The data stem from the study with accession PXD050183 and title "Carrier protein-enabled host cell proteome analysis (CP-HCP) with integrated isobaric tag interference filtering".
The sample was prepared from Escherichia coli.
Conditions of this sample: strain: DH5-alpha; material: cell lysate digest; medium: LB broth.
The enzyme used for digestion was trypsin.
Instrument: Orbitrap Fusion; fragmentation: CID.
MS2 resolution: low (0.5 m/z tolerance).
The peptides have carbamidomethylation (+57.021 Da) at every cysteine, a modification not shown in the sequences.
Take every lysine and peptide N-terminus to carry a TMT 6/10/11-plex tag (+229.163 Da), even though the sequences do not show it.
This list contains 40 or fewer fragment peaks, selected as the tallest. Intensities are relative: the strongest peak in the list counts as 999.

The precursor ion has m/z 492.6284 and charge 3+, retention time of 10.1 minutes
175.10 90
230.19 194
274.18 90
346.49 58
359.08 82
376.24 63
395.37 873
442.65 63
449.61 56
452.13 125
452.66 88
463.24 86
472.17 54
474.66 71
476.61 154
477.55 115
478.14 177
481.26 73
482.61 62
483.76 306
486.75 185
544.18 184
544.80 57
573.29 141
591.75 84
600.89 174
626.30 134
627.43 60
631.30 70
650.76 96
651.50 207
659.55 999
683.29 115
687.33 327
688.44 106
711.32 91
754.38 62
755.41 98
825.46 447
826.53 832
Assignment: KSDNPSITR, high, 99%
Modifications: only the fixed ones; Elemental formula: C57[13C]8H112N16[15N]2O20; Calculated monoisotopic mass: 1474.8509 Da; Explained intensity: 33%; Cleavages seen: 5 of 8; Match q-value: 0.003; Source protein: ATP-dependent Clp protease ATP-binding subunit ClpX (clpX, P0A6H3); Residues: 192-200; Protein's organism: Escherichia coli; Order not shown by the fragments: K1-D3, P5-S6
Assigned peaks: 395.37 is b3++, 687.33 is y6+, 651.50 is b8++, 486.75 is parent-H2O+++, 544.18 is b6++, 600.89 is b7++, 573.29 is y5+, 452.13 is b4++, 688.44 is y6+ isotope, 175.10 is y1+